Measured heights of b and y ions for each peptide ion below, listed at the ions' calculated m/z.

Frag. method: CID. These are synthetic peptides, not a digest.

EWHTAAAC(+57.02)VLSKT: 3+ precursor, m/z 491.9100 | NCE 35
224.642 2 y4²⁺
248.160 3 y2
274.176 4 y5²⁺
277.622 2 b4²⁺
313.140 1 b5²⁺
316.129 5 b2
335.193 11 y3
348.659 2 b6²⁺
354.191 6 y6²⁺
384.177 9 b7²⁺
389.710 5 y7²⁺
425.229 3 y8²⁺
448.277 70 y4
453.188 10 b3
460.747 6 y9²⁺
464.193 25 b8²⁺
513.727 13 b9²⁺
547.345 18 y5
570.269 14 b10²⁺
613.785 7 b11²⁺
625.273 2 b5
672.840 21 y12²⁺
677.832 100 b12²⁺
696.310 2 b6
707.376 10 y6
767.347 4 b7
778.413 1 y7
927.378 3 b8
1226.562 1 b11

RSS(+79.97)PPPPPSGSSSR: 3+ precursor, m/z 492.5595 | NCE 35
254.599 2 b4²⁺
303.126 48 b5²⁺
339.164 1 y7²⁺
351.652 100 b6²⁺
387.691 13 y8²⁺
400.179 22 b7²⁺
411.139 2 b3
436.215 9 y4
448.705 4 b8²⁺
484.743 2 y10²⁺
508.192 10 b4
533.270 2 y11²⁺
580.269 4 y6
605.244 6 b5
616.769 2 y12²⁺
660.285 5 y13²⁺
677.321 34 y7
702.297 6 b6
774.374 15 y8
871.427 2 y9

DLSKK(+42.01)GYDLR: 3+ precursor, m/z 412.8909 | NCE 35
202.119 2 y3²⁺
229.118 16 b2
283.650 3 y4²⁺
288.203 7 y2
336.190 2 b6²⁺
403.230 6 y3
461.261 4 y7²⁺
475.235 3 b8²⁺
504.777 100 y8²⁺
561.319 7 y9²⁺
566.293 5 y4
623.315 1 y5

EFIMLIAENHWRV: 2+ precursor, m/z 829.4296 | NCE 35
274.187 4 y2
277.118 6 b2
390.202 11 b3
456.228 1 y7²⁺
460.267 22 y3
512.770 4 y8²⁺
521.243 15 b4
569.312 4 y9²⁺
597.326 20 y4
599.800 11 b10²⁺
634.327 38 b5
691.374 24 y11²⁺
692.840 4 b11²⁺
711.369 41 y5
747.411 17 b6
764.908 6 y12²⁺
770.890 100 b12²⁺
818.448 3 b7
840.411 35 y6
911.448 91 y7
947.491 7 b8
1024.532 63 y8
1061.534 2 b9
1137.616 27 y9
1198.593 19 b10
1268.657 16 y10
1381.741 1 y11
1384.672 7 b11

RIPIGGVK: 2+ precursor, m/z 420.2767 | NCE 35
147.113 28 y1
246.181 5 y2
269.179 5 b5²⁺
270.192 8 b2
297.690 4 b6²⁺
303.203 6 y3
360.224 14 y4
473.308 1 y5
480.329 16 b4
537.351 11 b5
570.361 22 y6
594.372 50 b6
683.445 8 y7
693.441 100 b7

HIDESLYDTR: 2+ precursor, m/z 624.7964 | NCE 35
251.150 26 b2
276.167 58 y2
348.172 7 b6²⁺
366.177 4 b3
391.194 3 y3
429.703 3 b7²⁺
487.217 4 b8²⁺
495.220 8 b4
499.725 5 y8²⁺
537.741 1 b9²⁺
554.257 5 y4
582.252 5 b5
667.341 5 y5
695.336 5 b6
754.373 11 y6
858.399 8 b7
883.416 13 y7
973.426 100 b8
998.443 93 y8
1074.474 3 b9
1111.527 20 y9